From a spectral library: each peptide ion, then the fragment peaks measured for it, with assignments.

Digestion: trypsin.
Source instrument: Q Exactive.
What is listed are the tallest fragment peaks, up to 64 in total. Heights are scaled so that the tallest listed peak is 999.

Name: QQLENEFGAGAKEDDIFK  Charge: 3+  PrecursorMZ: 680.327
120.081 999 imm(F)
128.082 175
129.066 429 int(GA)
129.102 954 y(1)-H2O
130.086 377 y(1)-NH3
136.076 222
146.092 167
147.113 432 y(1)
173.092 111
175.120 175
183.113 82
187.108 99
195.076 108
197.129 171
201.123 160 int(DI-CO)
211.119 126
212.103 208
215.139 262 int(LE-CO)
216.098 115 int(EN-CO)
223.072 82
226.082 212 int(EN-H2O)
229.119 106 int(DI)
233.128 94
239.114 334 b(2)-H2O
240.098 607 b(2)-NH3
243.134 234 int(LE)
244.093 343 int(EN)
257.124 161 b(2)
276.170 99 y(2)-H2O
294.181 537 y(2)
308.160 159
325.187 99
352.199 100 b(3)-H2O
353.182 178 b(3)-NH3
355.121 86
373.138 78 int(ENE)
407.266 159 y(3)
481.241 116 b(4)-H2O
488.198 86 int(KEDD)
522.293 129 y(4)
575.790 125 y(11)++
595.284 170 b(5)-H2O
601.282 119
616.256 106
621.819 84
637.318 107 y(5)
649.326 137 y(12)++
659.423 88
724.324 313 b(6)-H2O
729.343 108
744.316 125
748.347 78 y(6)-H2O
766.361 207 y(6)
807.861 85 b(15)-H2O++
857.404 99
871.526 124
894.456 137 y(7)
928.409 114 b(8)-H2O
1004.471 109
1022.514 215 y(9)
1056.483 77 b(10)-H2O
1093.548 83 y(10)
1150.579 190 y(11)
1297.651 76 y(12)
Reliability: 99%

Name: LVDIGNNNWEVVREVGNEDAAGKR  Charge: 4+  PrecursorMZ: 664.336
120.081 141
129.102 446
130.065 72
131.081 80
136.076 182
156.077 102
156.101 55
159.076 95
159.092 185 imm(W)
172.072 80 int(GN)
173.092 59
175.119 411 y(1)
183.113 69
185.165 999 a(2)
186.124 58 int(GK)
201.090 95
201.123 850 int(DI-CO)
212.067 59
213.160 344 b(2)
215.103 61 int(VD)
215.139 75
216.416 105
229.093 72 int(NN)
229.118 145 int(DI)
230.150 66
243.134 59
267.109 55
286.142 74 int(DIG)
328.187 482 b(3)
359.240 83
360.237 94 y(3)
431.274 108 y(4)
441.211 72
502.310 471 y(5)
536.288 58
554.301 55
616.421 57
617.337 190 y(6)
651.331 144 y(12)++
674.348 95
700.867 177 y(13)++
728.356 62
746.382 67 y(7)
750.400 295 y(14)++
778.408 58
803.387 114
805.919 67 y(15)-H2O++
806.419 109 y(15)-H2O++ M+1
806.910 57
814.922 449 y(15)++
860.424 55 y(8)
874.429 212
899.438 110 y(9)-H2O
900.430 65
907.962 259 y(16)++
917.442 234 y(9)
956.476 57 y(17)-NH3++
964.985 127 y(17)++
1002.516 51
1022.011 85 y(18)++
1090.502 66
1099.024 119 y(20)-NH3++
1107.540 244 y(20)++
1127.535 71
Reliability: 99%

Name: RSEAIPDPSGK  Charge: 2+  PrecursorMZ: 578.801
120.081 49
129.102 254 y(1)-H2O
130.086 77 y(1)-NH3
136.061 43
136.075 59
147.113 95 y(1)
173.129 38
185.092 58 int(PS)
186.123 103 y(2)-H2O
187.144 40
204.134 352 y(2)
213.087 56 int(PD)
219.879 36
224.103 34 int(PSG-H2O)
242.114 45 int(PSG)
260.125 37
273.156 58 y(3)-H2O
283.137 40
285.005 30
291.166 224 y(3)
301.152 45
307.433 36
318.094 37
356.071 39
370.207 99 y(4)-H2O
371.118 37
385.177 46
388.219 657 y(4)
418.129 87
427.192 41 b(4)-NH3
444.221 95 b(4)
518.113 48
529.309 150 a(5)
540.278 64 b(5)-NH3
557.307 249 b(5)
600.294 65 y(6)
697.399 126
725.396 38
741.408 36
752.357 87 b(7)-NH3
769.382 999 b(7)
866.437 37 b(8)
953.475 50 b(9)
1002.503 40
Reliability: 99%

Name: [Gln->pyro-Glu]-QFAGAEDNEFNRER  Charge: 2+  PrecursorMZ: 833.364
120.081 90 imm(F)
129.066 70 int(AG)
129.102 124
130.050 44
136.076 57
148.060 39
158.093 33 y(1)-NH3
175.119 371 y(1)
185.092 41
187.074 29
200.102 28 int(AGA)
201.087 47 int(AE)
201.123 44
213.087 150
231.116 66 a(2)
241.081 35
244.093 63 int(NE)
245.075 41 int(ED)
258.109 51 int(GAE)
259.093 53
286.151 35 y(2)-H2O
302.150 86 a(3)
304.162 114 y(2)
312.156 30
328.115 33
330.145 381 b(3)
359.120 34 int(EDN)
361.191 100
387.166 443 b(4)
425.712 37
427.182 39
430.209 49 a(5)
443.237 54 y(3)-NH3
458.202 142 b(5)
474.221 106 y(7)-NH3++
482.733 999 y(7)++
531.736 32 y(8)-NH3++
540.248 200 y(8)++
557.281 125 y(4)-NH3
587.245 39 b(6)
661.346 40
668.796 45 y(11)++
704.344 186 y(5)-NH3
704.814 34
721.374 52 y(5)
790.361 50
808.360 47
816.351 32
824.363 56 precursor-H2O++
824.859 144 precursor-NH3++
904.427 29
905.398 28
945.355 34 b(9)
947.433 98 y(7)-NH3
1019.454 36
1045.427 37
1062.458 114 y(8)-NH3
1148.502 36
1174.479 38
1191.502 78 y(9)-NH3
1319.559 32 y(11)-NH3
1463.619 47 a(13)
1491.619 40 b(13)
1509.623 45
Reliability: 99%